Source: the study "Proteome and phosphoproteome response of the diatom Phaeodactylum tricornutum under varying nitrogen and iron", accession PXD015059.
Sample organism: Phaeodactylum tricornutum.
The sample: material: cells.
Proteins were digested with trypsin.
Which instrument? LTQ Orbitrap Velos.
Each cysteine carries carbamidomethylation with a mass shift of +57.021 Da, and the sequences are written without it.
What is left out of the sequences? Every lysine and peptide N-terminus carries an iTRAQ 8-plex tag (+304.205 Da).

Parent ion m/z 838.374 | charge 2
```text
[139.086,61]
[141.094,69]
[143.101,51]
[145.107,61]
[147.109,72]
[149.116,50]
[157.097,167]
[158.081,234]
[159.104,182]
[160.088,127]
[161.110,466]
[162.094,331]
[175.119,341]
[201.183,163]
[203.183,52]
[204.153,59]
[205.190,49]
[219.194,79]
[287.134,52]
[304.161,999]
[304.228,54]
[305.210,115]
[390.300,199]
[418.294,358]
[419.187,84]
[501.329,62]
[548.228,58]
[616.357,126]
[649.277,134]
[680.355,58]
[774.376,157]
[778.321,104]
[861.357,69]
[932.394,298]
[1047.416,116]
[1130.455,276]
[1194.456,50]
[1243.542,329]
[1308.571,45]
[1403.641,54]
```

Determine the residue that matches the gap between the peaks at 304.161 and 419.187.
A residue mass of 115.027, that of aspartate (D), matches the observed gap of 115.026.

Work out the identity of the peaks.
[(175.119, "y1"), (287.134, "y2-NH3"), (304.161, "y2"), (305.210, "whole tag"), (390.300, "a1"), (418.294, "b1"), (419.187, "y3"), (501.329, "b2-CH4SO"), (548.228, "y4"), (616.357, "b3-CH4SO"), (649.277, "y5"), (680.355, "b3"), (778.321, "y6"), (861.357, "y7-CH4SO"), (932.394, "y8-CH4SO"), (1047.416, "y9-CH4SO"), (1194.456, "y10-CH4SO")]

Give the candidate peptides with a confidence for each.
IM[Oxidation]DAM[Oxidation]ETEDER (0.99)

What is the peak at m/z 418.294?
m/z 418.294 is labelled b1, which refers to the first residue (I), charge 1+.

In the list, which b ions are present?
b1 and b3.